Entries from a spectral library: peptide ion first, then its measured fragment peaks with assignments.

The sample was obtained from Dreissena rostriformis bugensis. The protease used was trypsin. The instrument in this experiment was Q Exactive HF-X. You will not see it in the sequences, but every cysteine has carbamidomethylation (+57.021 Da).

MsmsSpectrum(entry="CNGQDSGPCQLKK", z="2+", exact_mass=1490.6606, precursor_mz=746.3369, peak_list=[(110.071,25),(129.102,100,"y1-H2O"),(130.086,25,"y1-NH3"),(133.043,73,"a1"),(138.055,14),(147.113,47,"y1"),(175.119,16),(178.065,13),(184.072,24),(214.155,18,"int. QL-CO"),(230.060,61),(242.150,12,"int. QL"),(258.054,33,"b2-NH3"),(275.080,70,"b2"),(275.208,39,"y2"),(314.093,13,"b3-H2O"),(315.076,26,"b3-NH3"),(332.102,71,"b3"),(349.129,27),(386.149,22,"int. PCQ"),(388.292,21,"y3"),(443.136,19,"b4-NH3"),(558.158,14,"b5-NH3"),(575.192,13,"b5"),(609.299,19,"y11++"),(643.279,13),(718.385,14),(728.823,12),(729.316,20),(737.327,24,"precursor-H2O++"),(737.826,48,"precursor-NH3++"),(773.432,50,"y6"),(830.455,62,"y7"),(900.472,16),(917.485,97,"y8"),(1014.479,16),(1032.512,88,"y9"),(1143.537,15,"y10-NH3"),(1160.571,19,"y10"),(1217.586,60,"y11")])
Match confidence: 99%